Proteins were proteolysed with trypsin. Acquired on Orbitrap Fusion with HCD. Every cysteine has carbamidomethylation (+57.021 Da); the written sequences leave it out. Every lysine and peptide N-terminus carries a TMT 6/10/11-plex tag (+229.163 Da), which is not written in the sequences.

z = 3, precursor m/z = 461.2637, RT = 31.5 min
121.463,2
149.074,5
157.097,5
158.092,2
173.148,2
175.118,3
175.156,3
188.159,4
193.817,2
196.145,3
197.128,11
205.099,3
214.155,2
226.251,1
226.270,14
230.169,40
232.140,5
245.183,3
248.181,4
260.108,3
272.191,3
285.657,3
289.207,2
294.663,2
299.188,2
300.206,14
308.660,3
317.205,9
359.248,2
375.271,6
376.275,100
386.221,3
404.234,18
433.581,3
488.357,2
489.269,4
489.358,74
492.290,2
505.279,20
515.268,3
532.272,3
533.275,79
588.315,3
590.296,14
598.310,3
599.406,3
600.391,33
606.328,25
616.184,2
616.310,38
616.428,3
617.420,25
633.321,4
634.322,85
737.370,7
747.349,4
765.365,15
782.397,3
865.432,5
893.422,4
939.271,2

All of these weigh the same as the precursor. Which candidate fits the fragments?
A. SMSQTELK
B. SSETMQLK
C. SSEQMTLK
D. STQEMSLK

The peptide is SSETMQLK (B). Looking at matched b and y ions, we get 5 for A, 10 for B, 7 for C and 5 for D.

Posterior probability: 99%
Annotation:
- 376.28: y1
- 489.36: y2
- 245.18: y2²⁺
- 617.42: y3
- 317.21: b1
- 404.23: b2
- 533.28: b3
- 634.32: b4
- 765.37: b5
- 893.42: b6
- 359.25: y1-NH3
- 599.41: y3-H2O
- 600.39: y3-NH3
- 386.22: b2-H2O
- 515.27: b3-H2O
- 616.31: b4-H2O
- 747.35: b5-H2O
- 289.21: a1
- 505.28: a3
- 606.33: a4
- 737.37: a5
- 865.43: a6
- 260.11: int(MQ)
- 230.17: whole tag